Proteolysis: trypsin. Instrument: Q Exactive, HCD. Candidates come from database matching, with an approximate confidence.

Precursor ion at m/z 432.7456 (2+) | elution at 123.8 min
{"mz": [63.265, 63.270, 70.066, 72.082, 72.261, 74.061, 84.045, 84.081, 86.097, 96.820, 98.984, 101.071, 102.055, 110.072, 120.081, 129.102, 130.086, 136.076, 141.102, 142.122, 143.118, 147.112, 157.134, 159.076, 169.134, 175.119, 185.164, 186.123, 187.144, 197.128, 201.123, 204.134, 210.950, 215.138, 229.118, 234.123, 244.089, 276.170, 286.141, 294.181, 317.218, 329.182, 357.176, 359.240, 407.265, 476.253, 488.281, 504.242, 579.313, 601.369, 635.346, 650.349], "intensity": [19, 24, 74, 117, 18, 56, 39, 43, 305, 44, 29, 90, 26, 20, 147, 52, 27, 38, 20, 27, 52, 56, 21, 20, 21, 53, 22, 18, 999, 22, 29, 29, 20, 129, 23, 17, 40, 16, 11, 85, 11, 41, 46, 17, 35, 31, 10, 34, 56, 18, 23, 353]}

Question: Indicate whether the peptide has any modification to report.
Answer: No reportable modification.

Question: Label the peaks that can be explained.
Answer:
- a1, 74.061
- Imm-K-NH3, 84.081
- Imm-L/I, 86.097
- Imm-F, 120.081
- y1-H2O, 129.102
- y1-NH3, 130.086
- y1, 147.112
- a2, 187.144
- b2-H2O, 197.128
- DL-CO internal, 201.123
- b2, 215.138
- DL internal, 229.118
- y2-H2O, 276.170
- GDL internal, 286.141
- y2, 294.181
- IAGD internal, 357.176
- y3, 407.265
- y5, 579.313
- y6, 650.349

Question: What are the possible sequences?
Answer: TIAGDLFK - 0.99

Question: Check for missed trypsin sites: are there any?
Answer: Missed cleavages: none.

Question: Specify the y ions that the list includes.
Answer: y1, y2, y3, y5 and y6.

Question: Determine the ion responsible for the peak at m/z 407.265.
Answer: mz=407.265; ion=y3; description=the last 3 residues (LFK), charge 1+